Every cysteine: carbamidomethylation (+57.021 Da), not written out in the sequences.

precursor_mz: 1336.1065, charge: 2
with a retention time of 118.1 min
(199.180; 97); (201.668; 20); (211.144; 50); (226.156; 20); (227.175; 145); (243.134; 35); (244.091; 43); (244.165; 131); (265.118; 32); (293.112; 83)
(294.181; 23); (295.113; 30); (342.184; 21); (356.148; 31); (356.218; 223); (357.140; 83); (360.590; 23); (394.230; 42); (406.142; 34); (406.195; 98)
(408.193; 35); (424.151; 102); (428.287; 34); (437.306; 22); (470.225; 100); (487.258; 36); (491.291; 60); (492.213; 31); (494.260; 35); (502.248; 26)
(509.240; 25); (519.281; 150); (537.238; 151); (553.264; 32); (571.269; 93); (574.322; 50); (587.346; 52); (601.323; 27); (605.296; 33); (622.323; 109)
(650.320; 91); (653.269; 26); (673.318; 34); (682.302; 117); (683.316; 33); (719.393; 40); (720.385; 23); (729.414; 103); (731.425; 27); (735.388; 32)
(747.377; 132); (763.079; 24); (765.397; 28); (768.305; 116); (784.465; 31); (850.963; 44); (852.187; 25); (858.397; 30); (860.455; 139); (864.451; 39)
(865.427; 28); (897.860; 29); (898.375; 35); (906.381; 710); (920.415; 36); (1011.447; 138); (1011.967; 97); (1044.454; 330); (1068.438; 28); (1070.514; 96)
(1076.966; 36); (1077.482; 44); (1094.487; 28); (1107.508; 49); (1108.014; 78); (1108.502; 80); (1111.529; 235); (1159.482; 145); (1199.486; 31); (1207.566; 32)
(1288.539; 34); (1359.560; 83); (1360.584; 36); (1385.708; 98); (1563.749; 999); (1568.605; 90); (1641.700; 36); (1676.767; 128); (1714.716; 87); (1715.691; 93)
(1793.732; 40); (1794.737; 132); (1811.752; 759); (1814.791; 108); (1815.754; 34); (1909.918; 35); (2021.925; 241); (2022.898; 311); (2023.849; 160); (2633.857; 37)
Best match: LLEYMPLPPEEAEN[Deamidated]GENAGNEEPK, 99%
Theoretical neutral mass: 2670.2007 Da
Error: -0.8 ppm
Backbone bonds with an ion: 15 of 23
Organism: Homo sapiens
Stretches of unproven order: P9-E11, G15-E16, N17-A18, G19-N20, P23-K24
Explained peaks: a2 (199.18) | int(PL) (211.14) | y2-H2O (226.16) | b2 (227.18) | int(LE) (243.13) | int(EN) (244.09) | y2 (244.17) | int(EY-CO) (265.12) | int(EY) (293.11) | int(MPL) (342.18) | b3 (356.22) | int(EYM-H2O) (406.14) | int(LEY) (406.20) | int(EYM) (424.15) | y4 (502.25) | b4 (519.28) | int(LEYM) (537.24) | a5 (622.32) | b5 (650.32) | y6 (673.32) | b6 (747.38) | y8 (858.40) | b7 (860.46) | y17-NH3++ (897.86) | y17++ (906.38) | y19++ (1011.45) | y10 (1044.45) | y20++ (1076.97) | y11 (1159.48) | y12 (1288.54) | y13 (1359.56) | y16 (1714.72) | y17-H2O (1793.73) | y17-NH3 (1794.74) | y17 (1811.75)

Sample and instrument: organism=Homo sapiens. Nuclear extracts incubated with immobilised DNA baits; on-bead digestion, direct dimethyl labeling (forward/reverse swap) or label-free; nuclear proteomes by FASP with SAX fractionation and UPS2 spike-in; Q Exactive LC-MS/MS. Experimental condition: strain: K562; treatment: none (nuclear proteome); extract: nuclear extract, FASP digest; method: label-free, SAX fractionation; fraction: SAX pH 3. The proteins underwent trypsin digestion. Fragmentation used: HCD.